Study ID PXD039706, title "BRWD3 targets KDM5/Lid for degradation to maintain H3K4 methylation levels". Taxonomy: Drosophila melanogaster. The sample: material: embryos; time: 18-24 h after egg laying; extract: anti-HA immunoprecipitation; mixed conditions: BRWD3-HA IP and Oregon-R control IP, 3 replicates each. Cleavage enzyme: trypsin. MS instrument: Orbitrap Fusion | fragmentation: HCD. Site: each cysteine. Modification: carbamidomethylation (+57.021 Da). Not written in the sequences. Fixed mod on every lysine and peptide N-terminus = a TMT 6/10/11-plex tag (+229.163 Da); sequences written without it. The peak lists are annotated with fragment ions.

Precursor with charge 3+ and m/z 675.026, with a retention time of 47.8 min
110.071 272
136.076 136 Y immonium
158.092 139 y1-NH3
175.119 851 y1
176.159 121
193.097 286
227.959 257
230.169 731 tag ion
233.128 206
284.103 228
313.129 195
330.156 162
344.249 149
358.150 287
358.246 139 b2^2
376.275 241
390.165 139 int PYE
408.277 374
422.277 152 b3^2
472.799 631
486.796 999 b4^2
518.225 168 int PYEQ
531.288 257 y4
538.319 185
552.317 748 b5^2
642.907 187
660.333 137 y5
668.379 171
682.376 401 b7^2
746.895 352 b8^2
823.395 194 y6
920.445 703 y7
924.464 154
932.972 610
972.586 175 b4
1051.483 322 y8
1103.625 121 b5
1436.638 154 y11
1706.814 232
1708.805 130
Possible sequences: {"KQQEMPYEQVER": "99%"}
Mods: only the fixed ones | Molecular formula: C82[13C]8H145N21[15N]2O27S | Backbone bonds with an ion: 9 of 11 | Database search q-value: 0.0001 | Protein: Tiggrin (Tig, Q9VMD9) | Location: 1381-1392 | Organism: Drosophila melanogaster | Measured neutral mass: 2022.056 Da | Order not shown by the fragments: Q9-E11